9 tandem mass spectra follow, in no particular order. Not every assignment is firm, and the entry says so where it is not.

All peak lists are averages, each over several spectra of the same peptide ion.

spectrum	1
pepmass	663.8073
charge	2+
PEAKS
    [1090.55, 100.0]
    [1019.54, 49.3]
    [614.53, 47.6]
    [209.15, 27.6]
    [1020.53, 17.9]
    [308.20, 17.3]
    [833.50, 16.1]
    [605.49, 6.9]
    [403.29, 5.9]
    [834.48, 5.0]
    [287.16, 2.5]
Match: VHAGEWDEVER - 99%
Stretches of unproven order: G4-E5, W6-E8, V9-R11
Assigned peaks: 209.15 -> a2, 287.16 -> y2-NH3, 308.20 -> b3, 403.29 -> y3, 605.49 -> y10-H2O^2, 614.53 -> y10^2, 833.50 -> y6, 834.48 -> y6 isotope, 1019.54 -> y8, 1020.53 -> y8 isotope, 1090.55 -> y9

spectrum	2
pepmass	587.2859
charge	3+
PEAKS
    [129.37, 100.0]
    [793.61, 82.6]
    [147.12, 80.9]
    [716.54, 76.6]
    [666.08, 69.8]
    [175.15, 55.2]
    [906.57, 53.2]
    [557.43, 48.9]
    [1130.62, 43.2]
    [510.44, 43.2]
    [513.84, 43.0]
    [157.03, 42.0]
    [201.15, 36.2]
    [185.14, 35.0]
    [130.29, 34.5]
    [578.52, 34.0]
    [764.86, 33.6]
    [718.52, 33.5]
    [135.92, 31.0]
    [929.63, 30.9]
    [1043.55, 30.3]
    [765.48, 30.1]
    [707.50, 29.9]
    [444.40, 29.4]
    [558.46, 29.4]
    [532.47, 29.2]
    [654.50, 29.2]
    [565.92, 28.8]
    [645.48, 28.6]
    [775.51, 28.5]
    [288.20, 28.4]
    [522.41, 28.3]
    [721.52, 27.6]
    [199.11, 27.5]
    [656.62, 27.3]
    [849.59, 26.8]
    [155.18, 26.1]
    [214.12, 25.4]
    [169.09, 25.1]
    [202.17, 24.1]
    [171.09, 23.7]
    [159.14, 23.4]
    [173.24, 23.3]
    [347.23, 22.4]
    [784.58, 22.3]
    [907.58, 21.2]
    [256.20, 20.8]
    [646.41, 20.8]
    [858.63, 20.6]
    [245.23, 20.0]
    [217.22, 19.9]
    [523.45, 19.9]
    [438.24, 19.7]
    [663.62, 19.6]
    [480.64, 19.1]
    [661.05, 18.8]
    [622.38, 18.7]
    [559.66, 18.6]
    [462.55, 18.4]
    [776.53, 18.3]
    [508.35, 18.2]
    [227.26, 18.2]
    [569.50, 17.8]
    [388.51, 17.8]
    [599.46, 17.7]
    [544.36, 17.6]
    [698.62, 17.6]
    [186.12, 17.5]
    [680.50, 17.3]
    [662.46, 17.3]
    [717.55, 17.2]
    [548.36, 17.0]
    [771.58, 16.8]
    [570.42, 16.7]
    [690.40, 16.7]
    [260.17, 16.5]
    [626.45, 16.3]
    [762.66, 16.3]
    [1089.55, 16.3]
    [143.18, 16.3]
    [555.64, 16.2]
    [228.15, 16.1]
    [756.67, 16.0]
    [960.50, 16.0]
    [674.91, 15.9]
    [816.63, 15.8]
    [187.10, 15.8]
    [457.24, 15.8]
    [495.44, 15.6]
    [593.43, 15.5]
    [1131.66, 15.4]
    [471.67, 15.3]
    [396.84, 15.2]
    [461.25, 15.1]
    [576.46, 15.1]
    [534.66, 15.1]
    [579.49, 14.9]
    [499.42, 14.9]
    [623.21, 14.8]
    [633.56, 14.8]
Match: SSGPTSISHGMWANSLK - 99%
Stretches of unproven order: L16-K17
Assigned peaks: 147.12 -> y1 or a2, 159.14 -> W immonium, 175.15 -> b2, 214.12 -> b3-H2O, 260.17 -> y2, 347.23 -> y3, 461.25 -> y4, 510.44 -> y14^3, 532.47 -> y5, 565.92 -> y10^2, 622.38 -> y11^2, 666.08 -> y12^2, 707.50 -> b14^2 or y13-H2O^2, 716.54 -> y13^2, 718.52 -> y6, 764.86 -> y14^2, 793.61 -> y15^2, 849.59 -> y7, 906.57 -> y8, 907.58 -> y8 isotope, 1043.55 -> y9, 1130.62 -> y10, 1131.66 -> y10 isotope

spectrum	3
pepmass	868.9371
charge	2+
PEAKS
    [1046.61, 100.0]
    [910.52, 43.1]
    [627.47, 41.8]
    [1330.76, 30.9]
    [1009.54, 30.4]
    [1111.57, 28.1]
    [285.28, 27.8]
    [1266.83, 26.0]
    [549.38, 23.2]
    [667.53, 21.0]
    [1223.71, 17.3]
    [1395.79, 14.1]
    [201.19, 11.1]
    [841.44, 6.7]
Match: TQLGNITVDM[Oxidation]VLGGM[Oxidation]R - 90%
Stretches of unproven order: T1-N5, D9-V11, L12-R16
Assigned peaks: 549.38 -> y5, 627.47 -> b6, 910.52 -> y8, 1009.54 -> y9, 1223.71 -> y11, 1330.76 -> a13

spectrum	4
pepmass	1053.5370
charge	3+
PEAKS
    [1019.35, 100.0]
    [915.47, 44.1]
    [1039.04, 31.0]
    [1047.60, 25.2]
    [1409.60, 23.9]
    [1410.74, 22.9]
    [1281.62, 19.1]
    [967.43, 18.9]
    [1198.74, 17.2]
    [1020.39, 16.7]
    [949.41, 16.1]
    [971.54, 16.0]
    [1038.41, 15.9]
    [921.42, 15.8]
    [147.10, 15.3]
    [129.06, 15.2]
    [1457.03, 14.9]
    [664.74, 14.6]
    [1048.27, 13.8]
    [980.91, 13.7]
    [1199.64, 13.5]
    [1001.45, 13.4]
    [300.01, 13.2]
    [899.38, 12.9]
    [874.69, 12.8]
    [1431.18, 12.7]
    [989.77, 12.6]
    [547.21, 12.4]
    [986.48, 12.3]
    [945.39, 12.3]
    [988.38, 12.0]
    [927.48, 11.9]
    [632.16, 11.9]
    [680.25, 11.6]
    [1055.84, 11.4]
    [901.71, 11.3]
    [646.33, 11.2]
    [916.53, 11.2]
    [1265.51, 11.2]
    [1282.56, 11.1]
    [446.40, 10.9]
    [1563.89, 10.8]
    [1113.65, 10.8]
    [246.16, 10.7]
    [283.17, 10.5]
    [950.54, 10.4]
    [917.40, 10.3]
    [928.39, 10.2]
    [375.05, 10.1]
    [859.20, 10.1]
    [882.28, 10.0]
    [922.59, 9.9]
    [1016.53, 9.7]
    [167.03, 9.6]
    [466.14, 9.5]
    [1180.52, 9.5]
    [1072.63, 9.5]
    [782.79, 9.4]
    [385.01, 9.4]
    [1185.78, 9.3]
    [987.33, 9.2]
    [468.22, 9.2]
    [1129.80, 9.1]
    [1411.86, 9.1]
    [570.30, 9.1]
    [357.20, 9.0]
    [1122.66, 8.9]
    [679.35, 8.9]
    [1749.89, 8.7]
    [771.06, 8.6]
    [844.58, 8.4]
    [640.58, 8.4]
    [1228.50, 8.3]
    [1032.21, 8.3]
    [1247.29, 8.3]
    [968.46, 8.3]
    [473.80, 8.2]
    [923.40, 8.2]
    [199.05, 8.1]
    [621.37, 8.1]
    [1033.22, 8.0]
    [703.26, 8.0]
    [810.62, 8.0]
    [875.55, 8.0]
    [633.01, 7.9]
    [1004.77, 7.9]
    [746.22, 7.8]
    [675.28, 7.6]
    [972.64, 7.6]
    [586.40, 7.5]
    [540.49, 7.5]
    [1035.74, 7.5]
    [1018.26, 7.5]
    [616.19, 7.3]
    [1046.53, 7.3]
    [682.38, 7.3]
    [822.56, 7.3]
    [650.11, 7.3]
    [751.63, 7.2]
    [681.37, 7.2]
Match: TPVSVTGERPQEPAN[Deamidated]GKPNPSVPDGVTAEVK - 60% or TPVSVTGERPQEPANGKPN[Deamidated]PSVPDGVTAEVK - 30% or TPVSVTGERPQ[Deamidated]EPANGKPNPSVPDGVTAEVK - 5%
The doubt is over which residue is modified.
Assigned peaks (top candidate): 129.06 -> y1-H2O, 147.10 -> y1, 199.05 -> b2, 246.16 -> y2, 357.20 -> y3-H2O or a4, 547.21 -> y5, 646.33 -> y6, 703.26 -> y7, 782.79 -> b15^2, 915.47 -> y9, 916.53 -> y9 isotope, 927.48 -> b9, 980.91 -> b19^2, 1047.60 -> prec-H2O^3, 1113.65 -> b22-H2O^2, 1122.66 -> b22^2, 1185.78 -> y23-H2O^2, 1198.74 -> y12, 1199.64 -> y12 isotope, 1228.50 -> b24^2, 1281.62 -> b12, 1282.56 -> b12 isotope, 1409.60 -> y14, 1410.74 -> y14 isotope, 1431.18 -> y28^2, 1749.89 -> b17

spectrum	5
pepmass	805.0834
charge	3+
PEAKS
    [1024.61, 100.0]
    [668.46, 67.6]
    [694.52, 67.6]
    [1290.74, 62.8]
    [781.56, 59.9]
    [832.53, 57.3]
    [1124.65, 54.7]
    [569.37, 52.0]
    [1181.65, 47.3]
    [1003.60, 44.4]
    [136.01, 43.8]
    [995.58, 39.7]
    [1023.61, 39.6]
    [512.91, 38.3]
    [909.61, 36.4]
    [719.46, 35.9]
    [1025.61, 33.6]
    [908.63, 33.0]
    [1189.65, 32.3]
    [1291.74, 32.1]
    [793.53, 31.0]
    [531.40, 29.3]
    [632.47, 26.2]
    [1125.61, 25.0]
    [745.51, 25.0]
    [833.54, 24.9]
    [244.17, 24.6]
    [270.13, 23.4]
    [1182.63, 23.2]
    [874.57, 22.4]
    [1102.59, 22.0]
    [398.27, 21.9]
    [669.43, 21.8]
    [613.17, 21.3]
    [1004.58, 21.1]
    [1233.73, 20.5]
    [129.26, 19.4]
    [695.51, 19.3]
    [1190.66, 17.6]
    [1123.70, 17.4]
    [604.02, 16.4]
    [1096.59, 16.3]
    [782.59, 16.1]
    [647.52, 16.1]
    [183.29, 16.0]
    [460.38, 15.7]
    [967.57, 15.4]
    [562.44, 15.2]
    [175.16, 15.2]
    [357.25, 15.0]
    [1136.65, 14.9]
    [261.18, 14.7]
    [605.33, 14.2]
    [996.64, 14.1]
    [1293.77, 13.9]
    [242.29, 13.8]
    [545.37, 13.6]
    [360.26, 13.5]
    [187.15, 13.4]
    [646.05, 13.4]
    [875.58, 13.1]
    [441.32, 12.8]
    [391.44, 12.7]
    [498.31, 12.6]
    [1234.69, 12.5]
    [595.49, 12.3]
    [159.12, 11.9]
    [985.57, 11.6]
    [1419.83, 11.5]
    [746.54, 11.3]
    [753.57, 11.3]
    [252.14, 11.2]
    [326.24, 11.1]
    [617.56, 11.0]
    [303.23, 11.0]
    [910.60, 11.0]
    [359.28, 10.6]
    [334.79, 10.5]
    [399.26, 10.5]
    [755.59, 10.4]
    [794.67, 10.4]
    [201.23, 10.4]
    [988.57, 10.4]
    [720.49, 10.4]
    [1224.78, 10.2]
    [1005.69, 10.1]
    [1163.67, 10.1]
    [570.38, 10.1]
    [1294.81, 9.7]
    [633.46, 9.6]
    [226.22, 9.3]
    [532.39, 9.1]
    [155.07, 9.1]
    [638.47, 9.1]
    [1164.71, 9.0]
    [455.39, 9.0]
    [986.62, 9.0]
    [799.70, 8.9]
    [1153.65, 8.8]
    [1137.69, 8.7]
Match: RIPSDVLQDVTSVEELSFHNK - 99%
Stretches of unproven order: R1-I2, P3-D5, N20-K21
Assigned peaks: 129.26 -> a1 or y1-H2O, 136.01 -> b2^2, 242.29 -> a2, 261.18 -> y2, 334.79 -> b6^2, 398.27 -> y3, 455.39 -> b8^2, 512.91 -> b9^2, 545.37 -> y4, 562.44 -> b10^2, 569.37 -> b5, 570.38 -> b5 isotope, 595.49 -> y10^2, 604.02 -> b11-H2O^2, 613.17 -> b11^2, 632.47 -> y5, 633.46 -> y5 isotope, 646.05 -> y11^2, 668.46 -> b6, 669.43 -> b6 isotope, 745.51 -> y6, 746.54 -> y6 isotope, 781.56 -> b7, 782.59 -> b7 isotope, 874.57 -> y7, 875.58 -> y7 isotope, 909.61 -> b8, 910.60 -> b8 isotope, 985.57 -> y8-H2O, 986.62 -> y8-H2O isotope, 1003.60 -> y8, 1004.58 -> y8 isotope, 1024.61 -> b9, 1025.61 -> b9 isotope, 1102.59 -> y9, 1123.70 -> b10, 1189.65 -> y10, 1190.66 -> y10 isotope, 1224.78 -> b11, 1290.74 -> y11, 1291.74 -> y11 isotope, 1293.77 -> b12-H2O, 1294.81 -> b12-H2O isotope

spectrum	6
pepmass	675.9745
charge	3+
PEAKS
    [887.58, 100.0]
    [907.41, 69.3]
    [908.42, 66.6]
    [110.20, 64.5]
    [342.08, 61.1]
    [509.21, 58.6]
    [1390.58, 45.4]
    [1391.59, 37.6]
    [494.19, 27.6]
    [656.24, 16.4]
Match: SGGGIHEFADSQFGHVFAY - 60% or another sequence or form - 40%
Assigned peaks: 110.20 -> H immonium, 509.21 -> b6, 887.58 -> b17^2, 1390.58 -> b14, 1391.59 -> b14 isotope

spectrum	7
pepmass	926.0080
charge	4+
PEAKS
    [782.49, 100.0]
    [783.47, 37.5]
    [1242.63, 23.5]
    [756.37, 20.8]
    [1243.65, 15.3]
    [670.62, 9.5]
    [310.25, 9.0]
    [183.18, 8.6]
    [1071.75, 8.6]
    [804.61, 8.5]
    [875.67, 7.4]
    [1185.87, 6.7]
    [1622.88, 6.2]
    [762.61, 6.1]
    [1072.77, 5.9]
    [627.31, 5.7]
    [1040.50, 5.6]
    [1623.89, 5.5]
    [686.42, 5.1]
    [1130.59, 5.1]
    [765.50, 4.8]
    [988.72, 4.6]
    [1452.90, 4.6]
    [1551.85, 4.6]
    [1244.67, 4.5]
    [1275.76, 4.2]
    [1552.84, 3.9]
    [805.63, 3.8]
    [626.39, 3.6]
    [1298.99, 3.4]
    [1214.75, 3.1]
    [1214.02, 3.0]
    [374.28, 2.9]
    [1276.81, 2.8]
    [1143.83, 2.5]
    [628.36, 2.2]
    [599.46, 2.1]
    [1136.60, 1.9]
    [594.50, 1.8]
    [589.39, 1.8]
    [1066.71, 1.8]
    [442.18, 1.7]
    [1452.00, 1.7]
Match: SSHEWEPEFLPLVAPLVGKPVLPLGLLPPSPDGGR - 90%
Stretches of unproven order: S1-W5, P7-L10, P15-L22, P23-L27, P28-R35
Assigned peaks: 627.31 -> b5, 628.36 -> b5 isotope, 670.62 -> b11^2, 756.37 -> b6, 765.50 -> y8-NH3, 782.49 -> y8, 783.47 -> y8 isotope, 1040.50 -> y21^2, 1214.02 -> b22^2, 1242.63 -> b10, 1243.65 -> b10 isotope, 1275.76 -> y13, 1276.81 -> y13 isotope, 1452.90 -> b12, 1551.85 -> b13, 1552.84 -> b13 isotope, 1622.88 -> b14, 1623.89 -> b14 isotope

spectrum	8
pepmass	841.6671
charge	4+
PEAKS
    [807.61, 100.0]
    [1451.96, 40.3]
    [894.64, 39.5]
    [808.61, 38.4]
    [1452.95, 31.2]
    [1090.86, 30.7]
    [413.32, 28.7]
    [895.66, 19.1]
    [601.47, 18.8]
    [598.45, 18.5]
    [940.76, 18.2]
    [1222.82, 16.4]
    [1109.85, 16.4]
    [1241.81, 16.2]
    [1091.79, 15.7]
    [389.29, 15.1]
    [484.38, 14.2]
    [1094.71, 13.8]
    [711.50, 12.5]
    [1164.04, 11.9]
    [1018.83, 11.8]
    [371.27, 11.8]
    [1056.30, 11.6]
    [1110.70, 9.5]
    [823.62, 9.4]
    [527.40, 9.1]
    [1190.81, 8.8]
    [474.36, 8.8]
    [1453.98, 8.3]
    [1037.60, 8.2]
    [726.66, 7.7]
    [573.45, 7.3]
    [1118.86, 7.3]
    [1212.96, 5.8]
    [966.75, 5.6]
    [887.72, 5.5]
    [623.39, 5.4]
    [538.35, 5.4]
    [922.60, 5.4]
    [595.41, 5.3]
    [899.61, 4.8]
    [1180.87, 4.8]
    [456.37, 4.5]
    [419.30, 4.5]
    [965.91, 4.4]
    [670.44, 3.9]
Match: TGYPFGSLVDFANDSM[Oxidation]GHPIFSLSPLAIHTR - 90%
Stretches of unproven order: T1-P4, F5-G6, S7-V9, A12-D14, M16-H18, P19-I20, S22-L23, P25-I28, H29-R31
Assigned peaks: 413.32 -> y3, 419.30 -> b4, 538.35 -> a5, 595.41 -> a6, 598.45 -> y16^3, 623.39 -> b6, 726.66 -> y13^2, 807.61 -> y7, 808.61 -> y7 isotope, 823.62 -> y15^2 or b8, 894.64 -> y8, 895.66 -> y8 isotope, 922.60 -> b9, 940.76 -> y17^2, 1037.60 -> b10, 1090.86 -> y20^2, 1094.71 -> y10, 1164.04 -> y21^2, 1241.81 -> y11, 1451.96 -> y13, 1452.95 -> y13 isotope

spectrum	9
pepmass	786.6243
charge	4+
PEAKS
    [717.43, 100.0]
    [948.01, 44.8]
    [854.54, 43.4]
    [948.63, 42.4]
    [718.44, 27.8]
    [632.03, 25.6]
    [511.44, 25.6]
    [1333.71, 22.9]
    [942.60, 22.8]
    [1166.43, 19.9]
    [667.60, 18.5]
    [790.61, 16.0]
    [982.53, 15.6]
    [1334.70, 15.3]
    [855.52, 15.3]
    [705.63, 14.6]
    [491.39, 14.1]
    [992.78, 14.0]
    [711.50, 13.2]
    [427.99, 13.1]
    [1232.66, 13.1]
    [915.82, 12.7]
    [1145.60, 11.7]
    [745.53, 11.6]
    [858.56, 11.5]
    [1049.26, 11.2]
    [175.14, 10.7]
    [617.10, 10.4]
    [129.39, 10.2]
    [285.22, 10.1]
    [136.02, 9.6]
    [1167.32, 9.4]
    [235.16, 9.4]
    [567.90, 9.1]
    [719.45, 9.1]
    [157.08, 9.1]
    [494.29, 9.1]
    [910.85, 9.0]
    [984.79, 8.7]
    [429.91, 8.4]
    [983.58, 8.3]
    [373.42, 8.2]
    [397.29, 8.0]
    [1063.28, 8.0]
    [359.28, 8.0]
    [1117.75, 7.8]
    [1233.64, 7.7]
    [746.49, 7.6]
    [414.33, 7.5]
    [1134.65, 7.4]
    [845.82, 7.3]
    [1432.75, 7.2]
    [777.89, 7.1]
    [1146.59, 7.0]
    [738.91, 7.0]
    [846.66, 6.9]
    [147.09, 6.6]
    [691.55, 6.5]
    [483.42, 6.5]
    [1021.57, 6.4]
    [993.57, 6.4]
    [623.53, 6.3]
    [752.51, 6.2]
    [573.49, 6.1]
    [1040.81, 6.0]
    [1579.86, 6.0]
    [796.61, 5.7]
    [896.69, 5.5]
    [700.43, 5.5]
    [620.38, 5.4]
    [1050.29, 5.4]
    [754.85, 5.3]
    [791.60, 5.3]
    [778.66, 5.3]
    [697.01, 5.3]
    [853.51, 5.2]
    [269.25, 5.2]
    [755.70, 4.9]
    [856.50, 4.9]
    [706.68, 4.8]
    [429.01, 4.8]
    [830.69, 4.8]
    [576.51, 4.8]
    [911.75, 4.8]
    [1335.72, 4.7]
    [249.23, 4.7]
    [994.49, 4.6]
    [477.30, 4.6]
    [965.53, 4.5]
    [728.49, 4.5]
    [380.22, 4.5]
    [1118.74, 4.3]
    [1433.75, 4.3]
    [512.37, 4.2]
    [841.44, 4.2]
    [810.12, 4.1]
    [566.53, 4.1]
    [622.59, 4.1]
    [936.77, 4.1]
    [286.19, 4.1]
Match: SSQPGNQNPHLYIQFVTSYQHPEGQMR - 99%
Stretches of unproven order: S1-P4, G5-N6, Q7-N8, I13-Q14, G24-R27
Assigned peaks: 147.09 -> a2, 157.08 -> b2-H2O or y1-H2O, 175.14 -> b2 or y1, 285.22 -> b3-H2O, 359.28 -> y6^2, 427.99 -> y7^2, 491.39 -> y4, 573.49 -> y9^2, 617.10 -> y10^2, 620.38 -> y5, 667.60 -> y11^2, 700.43 -> y6-NH3, 717.43 -> y6, 718.44 -> y6 isotope, 745.53 -> y18^3, 790.61 -> y13^2, 854.54 -> y7, 855.52 -> y7 isotope, 858.56 -> y21^3, 910.85 -> y15^2, 915.82 -> y23^3, 965.53 -> y8-NH3, 982.53 -> y8, 983.58 -> y8 isotope, 992.78 -> y16^2, 1049.26 -> y17^2, 1117.75 -> y18^2, 1145.60 -> y9, 1146.59 -> y9 isotope, 1166.43 -> y19^2, 1232.66 -> y10, 1233.64 -> y10 isotope, 1333.71 -> y11, 1334.70 -> y11 isotope, 1432.75 -> y12, 1433.75 -> y12 isotope, 1579.86 -> y13

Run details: The sample is from Zea mays. Fragmentation: HCD. Fragment tolerance: 0.5 m/z.